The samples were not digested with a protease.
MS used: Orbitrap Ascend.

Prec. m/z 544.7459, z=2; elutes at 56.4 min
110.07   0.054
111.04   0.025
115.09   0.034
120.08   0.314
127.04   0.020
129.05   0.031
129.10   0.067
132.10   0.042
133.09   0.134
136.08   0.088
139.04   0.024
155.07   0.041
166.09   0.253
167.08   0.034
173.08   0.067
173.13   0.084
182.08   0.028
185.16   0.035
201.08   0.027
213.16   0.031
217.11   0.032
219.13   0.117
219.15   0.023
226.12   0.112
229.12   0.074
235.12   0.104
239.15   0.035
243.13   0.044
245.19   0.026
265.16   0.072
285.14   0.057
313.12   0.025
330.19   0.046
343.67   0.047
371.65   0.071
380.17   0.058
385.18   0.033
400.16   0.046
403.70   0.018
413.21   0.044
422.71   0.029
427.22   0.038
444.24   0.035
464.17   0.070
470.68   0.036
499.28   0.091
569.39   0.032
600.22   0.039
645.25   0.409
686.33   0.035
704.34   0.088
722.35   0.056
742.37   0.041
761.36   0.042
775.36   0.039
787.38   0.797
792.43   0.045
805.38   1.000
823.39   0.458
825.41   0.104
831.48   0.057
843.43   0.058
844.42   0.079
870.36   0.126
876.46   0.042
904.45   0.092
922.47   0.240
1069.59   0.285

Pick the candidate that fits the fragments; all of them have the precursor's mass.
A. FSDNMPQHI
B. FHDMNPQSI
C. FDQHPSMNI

Best fit: B
Count the b and y ions that match: 2 for A, 8 for B and 1 for C.

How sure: confident, 99%
Labelled peaks: 132.10: y1; 219.13: y2; 444.24: y4; 285.14: b2; 400.16: b3; 645.25: b5; 371.65: b6++; 870.36: b7; 427.22: y4-NH3; 470.68: b8-NH3++; 110.07: imm(H); 120.08: imm(F)